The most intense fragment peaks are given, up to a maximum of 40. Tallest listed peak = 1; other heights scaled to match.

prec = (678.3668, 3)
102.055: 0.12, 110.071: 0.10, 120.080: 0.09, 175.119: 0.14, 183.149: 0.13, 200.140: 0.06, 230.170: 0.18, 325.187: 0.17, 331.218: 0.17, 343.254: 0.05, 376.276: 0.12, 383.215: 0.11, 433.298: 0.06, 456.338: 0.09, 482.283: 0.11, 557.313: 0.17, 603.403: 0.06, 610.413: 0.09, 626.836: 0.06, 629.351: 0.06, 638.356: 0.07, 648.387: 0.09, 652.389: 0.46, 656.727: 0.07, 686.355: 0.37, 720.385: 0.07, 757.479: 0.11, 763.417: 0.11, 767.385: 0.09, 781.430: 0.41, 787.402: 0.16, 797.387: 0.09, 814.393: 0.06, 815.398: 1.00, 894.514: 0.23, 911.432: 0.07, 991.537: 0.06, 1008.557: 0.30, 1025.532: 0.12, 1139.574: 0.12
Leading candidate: [TMT6plex]-TPEEEPLNLEGLVAHR
ID confidence: 99%
Molecular formula: C86[13C]4H146N23[15N]O29
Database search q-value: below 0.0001
Protein: Tensin 1 (TNS1, A0ABI7Y9K7)
Taxon: Felis catus
Neutral mass: 2032.079 Da
Labelled peaks:
ion	m/z
immonium E	102.055
immonium H	110.071
y1+	175.119
cleaved tag	230.170
internal PLN	325.187
b1+	331.218
y3+	383.215
y4+	482.283
b3+	557.313
y6+	652.389
b4+	686.355
y7-H2O+	763.417
y7+	781.430
a5+	787.402
b5-H2O+	797.387
b5+	815.398
y8+	894.514
y9-NH3+	991.537
y9+	1008.557
b7+	1025.532
b8+	1139.574

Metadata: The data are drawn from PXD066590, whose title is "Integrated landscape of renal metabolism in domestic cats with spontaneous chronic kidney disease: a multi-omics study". Organism: Felis catus. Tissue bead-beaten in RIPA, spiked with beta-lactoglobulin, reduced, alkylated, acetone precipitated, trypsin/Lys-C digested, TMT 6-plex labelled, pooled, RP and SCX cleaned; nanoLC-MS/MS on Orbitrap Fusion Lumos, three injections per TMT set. The protease used was trypsin. Recorded on Orbitrap Fusion Lumos.